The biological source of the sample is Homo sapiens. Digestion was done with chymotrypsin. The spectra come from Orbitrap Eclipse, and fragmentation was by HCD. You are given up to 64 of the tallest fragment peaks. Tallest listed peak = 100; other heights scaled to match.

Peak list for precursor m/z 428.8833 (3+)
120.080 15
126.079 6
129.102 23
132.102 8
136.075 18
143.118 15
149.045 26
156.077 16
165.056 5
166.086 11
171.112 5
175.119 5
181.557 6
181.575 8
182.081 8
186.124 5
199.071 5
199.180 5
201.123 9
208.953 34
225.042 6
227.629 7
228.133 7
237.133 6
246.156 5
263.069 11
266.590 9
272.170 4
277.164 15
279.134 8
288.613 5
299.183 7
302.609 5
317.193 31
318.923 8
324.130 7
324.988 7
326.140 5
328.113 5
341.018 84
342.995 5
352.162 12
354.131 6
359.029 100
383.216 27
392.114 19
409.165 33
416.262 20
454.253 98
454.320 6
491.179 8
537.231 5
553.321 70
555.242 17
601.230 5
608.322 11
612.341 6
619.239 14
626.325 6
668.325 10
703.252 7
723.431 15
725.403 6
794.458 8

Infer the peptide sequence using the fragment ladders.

Neutral mass 1283.628 Da (precursor m/z 428.8833, 3+).

y series, C-terminal end first, starting from the mass of water plus a proton (19.018):
y1 156.077: +137.059 = H
y3 383.216: +227.139 = possibly A + R, or L/I + N, or Q + V (order not shown)
y4 454.253: +71.037 = A
y5 553.321: +99.068 = V
y7 723.431: +170.110 = possibly A + V, or G + L/I (order not shown)
y8 794.458: +71.027 = A
From the last y ion to the intact peptide (MH+): 490.18 = a stretch of undetermined residues

b series, N-terminal end first, starting from the mass of a proton (1.007):
b2 263.069: +262.062 = possibly D + M(+15.99), or M + M (order not shown)
b3 392.114: +129.045 = E
b4 491.179: +99.065 = V
b? 619.239: +128.060 = possibly Q, or A + G (order not shown)

From b 619.239, y 723.431 and the neutral mass: 57.03 = G
From b 619.239, y 553.321 and the neutral mass: 113.08 = L/I

So far the sequence reads {262.062}EVAGLVA{227.139}H, with masses in place of the unread parts. L is written for L/I.

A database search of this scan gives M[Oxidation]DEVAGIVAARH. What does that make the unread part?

262.062 = M[Oxidation]D (calculated 262.062)
227.139 = AR (calculated 227.138)
Calculated mass 1283.629 Da; observed 1283.628 Da.

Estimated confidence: secure
Annotated peaks: y_1+ 156.077 | b_2-CH4SO+ 199.071 | y_4++ 227.629 | internal VAG 228.133 | b_2+ 263.069 | y_5++ 277.164 | internal AAR 299.183 | b_3-CH4SO+ 328.113 | y_3+ 383.216 | b_3+ 392.114 | y_4+ 454.253 | b_4+ 491.179 | y_5+ 553.321 | b_6-CH4SO+ 555.242 | b_6-H2O+ 601.230 | b_6+ 619.239 | b_7-CH4SO+ 668.325 | y_7+ 723.431 | y_8+ 794.458